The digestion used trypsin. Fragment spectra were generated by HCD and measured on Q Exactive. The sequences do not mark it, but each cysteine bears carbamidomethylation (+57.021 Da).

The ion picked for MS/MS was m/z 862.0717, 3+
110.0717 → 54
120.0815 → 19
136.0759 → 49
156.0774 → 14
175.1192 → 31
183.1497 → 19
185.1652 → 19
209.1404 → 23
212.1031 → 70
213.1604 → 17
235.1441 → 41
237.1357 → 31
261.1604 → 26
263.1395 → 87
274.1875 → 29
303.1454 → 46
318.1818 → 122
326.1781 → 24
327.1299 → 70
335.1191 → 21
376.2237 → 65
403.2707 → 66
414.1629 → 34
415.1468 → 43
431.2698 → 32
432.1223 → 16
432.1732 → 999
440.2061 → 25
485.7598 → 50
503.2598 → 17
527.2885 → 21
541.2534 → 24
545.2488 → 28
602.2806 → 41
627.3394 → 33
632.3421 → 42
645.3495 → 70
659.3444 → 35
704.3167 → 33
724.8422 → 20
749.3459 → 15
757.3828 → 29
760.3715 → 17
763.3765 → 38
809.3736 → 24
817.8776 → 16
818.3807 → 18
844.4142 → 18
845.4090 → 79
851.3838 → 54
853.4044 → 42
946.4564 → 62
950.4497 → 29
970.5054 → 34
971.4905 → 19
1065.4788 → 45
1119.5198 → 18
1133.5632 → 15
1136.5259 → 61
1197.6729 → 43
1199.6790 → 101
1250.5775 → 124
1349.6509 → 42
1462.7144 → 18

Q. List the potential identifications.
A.
* HVGHTLPLDYSNNADVFYTHHF	99%

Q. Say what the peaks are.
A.
* 1250.5775 = y_10
* 645.3495 = b_6
* 1136.5259 = y_9
* 110.0717 = imm H
* 851.3838 = y_6
* 485.7598 = b_9++
* 136.0759 = imm Y
* 303.1454 = y_2
* 1065.4788 = y_8
* 970.5054 = b_9
* 704.3167 = y_5
* 627.3394 = b_6-H2O
* 237.1357 = b_2
* 950.4497 = y_7
* 440.2061 = y_3
* 541.2534 = y_4
* 809.3736 = b_15-NH3++
* 209.1404 = a_2
* 724.8422 = b_13++
* 120.0815 = imm F
* 818.3807 = b_15++ isotope
* 760.3715 = b_14++
* 817.8776 = b_15++
* 1133.5632 = b_10

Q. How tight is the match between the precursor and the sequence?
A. The calculated m/z comes out at 862.0716, for an error of +0.1 ppm.

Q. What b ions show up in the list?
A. b2, b6, b9, b10, b13, b14 and b15.

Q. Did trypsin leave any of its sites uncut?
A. No missed sites.